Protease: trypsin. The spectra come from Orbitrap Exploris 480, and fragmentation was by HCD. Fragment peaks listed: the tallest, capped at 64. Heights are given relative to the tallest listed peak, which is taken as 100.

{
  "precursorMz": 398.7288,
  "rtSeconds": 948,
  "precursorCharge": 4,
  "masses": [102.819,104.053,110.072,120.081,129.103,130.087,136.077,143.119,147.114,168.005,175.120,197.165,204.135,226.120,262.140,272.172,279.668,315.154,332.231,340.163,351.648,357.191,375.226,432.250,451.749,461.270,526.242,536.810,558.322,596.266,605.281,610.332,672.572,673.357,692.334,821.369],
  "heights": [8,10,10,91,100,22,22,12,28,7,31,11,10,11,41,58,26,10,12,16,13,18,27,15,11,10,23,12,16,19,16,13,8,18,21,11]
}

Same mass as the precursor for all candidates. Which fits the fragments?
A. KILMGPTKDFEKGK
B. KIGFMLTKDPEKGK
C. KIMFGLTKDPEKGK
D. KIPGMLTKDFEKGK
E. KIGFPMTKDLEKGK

Answer: C

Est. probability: 0.99
Peak annotations: 104.053 is imm(M) | 120.081 is imm(F) | 129.103 is y1-H2O | 130.087 is y1-NH3 | 147.114 is y1 | 204.135 is y2 | 279.668 is y5++ | 332.231 is y3 | 451.749 is y8++ | 461.270 is y4 | 536.810 is y10++ | 558.322 is y5 | 610.332 is y11++ | 673.357 is y6